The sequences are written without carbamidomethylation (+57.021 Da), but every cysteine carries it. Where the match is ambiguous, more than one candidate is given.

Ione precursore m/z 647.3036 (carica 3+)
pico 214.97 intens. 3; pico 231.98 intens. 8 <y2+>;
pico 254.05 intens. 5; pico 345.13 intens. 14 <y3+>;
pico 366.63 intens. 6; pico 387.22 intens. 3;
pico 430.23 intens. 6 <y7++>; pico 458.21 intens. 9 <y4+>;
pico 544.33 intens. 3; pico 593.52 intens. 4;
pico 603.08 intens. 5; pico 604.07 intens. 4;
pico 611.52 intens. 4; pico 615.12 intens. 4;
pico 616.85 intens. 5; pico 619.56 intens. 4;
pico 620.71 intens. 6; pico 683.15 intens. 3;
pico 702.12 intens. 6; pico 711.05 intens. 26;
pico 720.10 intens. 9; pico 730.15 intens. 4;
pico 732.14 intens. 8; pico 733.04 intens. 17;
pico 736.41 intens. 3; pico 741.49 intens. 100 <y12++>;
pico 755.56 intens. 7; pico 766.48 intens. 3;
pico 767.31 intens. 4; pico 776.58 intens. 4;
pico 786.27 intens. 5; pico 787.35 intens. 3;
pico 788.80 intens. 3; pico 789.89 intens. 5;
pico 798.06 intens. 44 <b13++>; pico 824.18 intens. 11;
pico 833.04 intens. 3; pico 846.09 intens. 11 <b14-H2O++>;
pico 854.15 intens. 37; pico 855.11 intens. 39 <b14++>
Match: AEPHHQGHYQCILLGR + an aluminium ion in place of three protons (+23.958 Da) (site open)
Certainty: 35%
Precursor neutral mass: 1938.889 Da

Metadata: Material from Gallus gallus was analysed. Experimental condition: strain: Lohmann Tradition laying hens; material: egg vitelline membrane; time: 0 days (freshly laid); treatment: none (freshly laid). Proteolysis was carried out with trypsin. Acquisition was done on LTQ Orbitrap Velos. Fragments were measured at unit resolution, so match them within 0.5 m/z.